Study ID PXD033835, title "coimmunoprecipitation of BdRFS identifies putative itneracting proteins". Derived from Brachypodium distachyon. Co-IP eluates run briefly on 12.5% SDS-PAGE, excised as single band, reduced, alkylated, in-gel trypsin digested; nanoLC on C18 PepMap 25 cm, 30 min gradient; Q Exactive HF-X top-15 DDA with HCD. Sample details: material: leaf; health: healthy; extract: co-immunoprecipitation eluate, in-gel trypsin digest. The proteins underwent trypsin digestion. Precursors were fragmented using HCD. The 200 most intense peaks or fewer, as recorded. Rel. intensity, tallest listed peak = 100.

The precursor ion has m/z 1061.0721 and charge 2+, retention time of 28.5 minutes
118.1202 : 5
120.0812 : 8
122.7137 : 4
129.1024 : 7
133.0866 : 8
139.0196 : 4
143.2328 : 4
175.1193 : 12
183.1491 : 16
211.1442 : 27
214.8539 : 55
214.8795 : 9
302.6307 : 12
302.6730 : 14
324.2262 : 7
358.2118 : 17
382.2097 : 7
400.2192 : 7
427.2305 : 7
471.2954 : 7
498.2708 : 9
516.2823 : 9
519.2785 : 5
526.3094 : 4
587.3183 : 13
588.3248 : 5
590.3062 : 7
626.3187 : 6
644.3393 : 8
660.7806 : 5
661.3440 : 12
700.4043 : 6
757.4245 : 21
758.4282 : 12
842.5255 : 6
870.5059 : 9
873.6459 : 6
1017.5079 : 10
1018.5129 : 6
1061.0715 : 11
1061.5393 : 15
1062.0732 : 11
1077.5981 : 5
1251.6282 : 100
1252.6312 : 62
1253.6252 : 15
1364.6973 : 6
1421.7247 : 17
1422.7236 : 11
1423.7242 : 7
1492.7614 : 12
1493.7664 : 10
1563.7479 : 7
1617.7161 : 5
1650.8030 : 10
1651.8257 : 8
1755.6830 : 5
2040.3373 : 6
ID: IPLFSAAGLPHNEIAAQICR
ID confidence: 99%
Not ruled out: none close
Modified residues: none | Theoretical neutral mass: 2120.1201 Da | Mass error: +4.5 ppm | Explained intensity: 66% | Order taken from the database: I1-P2, S5-A6, P10-H11, N12-I14, Q17-C19
Peak identities:
y1 +R	175.12
y4 +QIC	519.28
y5 +A	590.31
y6 +A	661.34
y9 +NEI	1017.51
y11 +PH	1251.63
y11^2	626.32
y12 +L	1364.70
y13 +G	1421.72
y14 +A	1492.76
y16 +SA	1650.80
b2 +IP	211.14
b3 +L	324.23
b4 +F	471.30
b7 +SAA	700.40
b8 +G	757.42
b9 +L	870.51
a2	183.15
prec^2	1061.07
int. PLF	358.21
int. PLFSA	516.28
int. PLFSAA	587.32
Imm-F	120.08
int. PLFSAA 13C	588.32
b8 13C	758.43
y9 13C	1018.51
y11 13C	1252.63
y11 13C2	1253.63
y13 13C	1422.72
y13 13C2	1423.72
y14 13C	1493.77